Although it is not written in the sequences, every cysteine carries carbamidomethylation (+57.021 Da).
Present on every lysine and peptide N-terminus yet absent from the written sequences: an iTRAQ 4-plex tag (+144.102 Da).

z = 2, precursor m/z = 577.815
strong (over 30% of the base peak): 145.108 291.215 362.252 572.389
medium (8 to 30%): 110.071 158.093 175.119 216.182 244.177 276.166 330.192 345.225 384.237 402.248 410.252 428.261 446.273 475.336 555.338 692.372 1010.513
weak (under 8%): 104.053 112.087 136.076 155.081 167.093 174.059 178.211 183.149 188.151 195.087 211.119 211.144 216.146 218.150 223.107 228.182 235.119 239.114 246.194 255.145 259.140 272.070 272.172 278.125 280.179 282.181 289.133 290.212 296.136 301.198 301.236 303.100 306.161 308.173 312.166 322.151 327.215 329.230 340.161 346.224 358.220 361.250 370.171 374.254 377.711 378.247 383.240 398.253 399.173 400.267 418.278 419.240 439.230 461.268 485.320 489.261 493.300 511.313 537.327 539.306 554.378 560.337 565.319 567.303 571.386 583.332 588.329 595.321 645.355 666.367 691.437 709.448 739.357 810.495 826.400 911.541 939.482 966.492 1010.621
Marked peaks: 110.071 (immonium H), 112.087 (immonium R-NH3), 145.108 (whole tag), 158.093 (y1-NH3), 175.119 (y1), 188.151 (a1), 216.146 (b1), 255.145 (y2-NH3), 272.172 (y2), 301.236 (a2), 329.230 (b2), 461.268 (a3), 489.261 (b3), 560.337 (a4), 567.303 (y5), 588.329 (b4), 645.355 (b5), 666.367 (y6), 826.400 (y7), 939.482 (y8)
Top candidate: AICVGHTPR
Confidence in the match: near certain
Close rivals: none in contention
Mods: only the fixed ones | Molecular formula: C46[13C]3H83N16[15N]O13S | Calculated mass: 1153.6148 Da | Cleavages seen: 7 of 8 | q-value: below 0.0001 | Residues whose order the peaks leave open: H6-T7

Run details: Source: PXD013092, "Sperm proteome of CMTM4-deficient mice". Species: Mus musculus. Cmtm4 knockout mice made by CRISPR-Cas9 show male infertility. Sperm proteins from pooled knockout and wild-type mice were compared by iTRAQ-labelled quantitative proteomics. Conditions of this sample: material: sperm; itraq mix: Cmtm4 knockout and wild type. The digest was prepared with trypsin. The mass spectrometer was Q Exactive.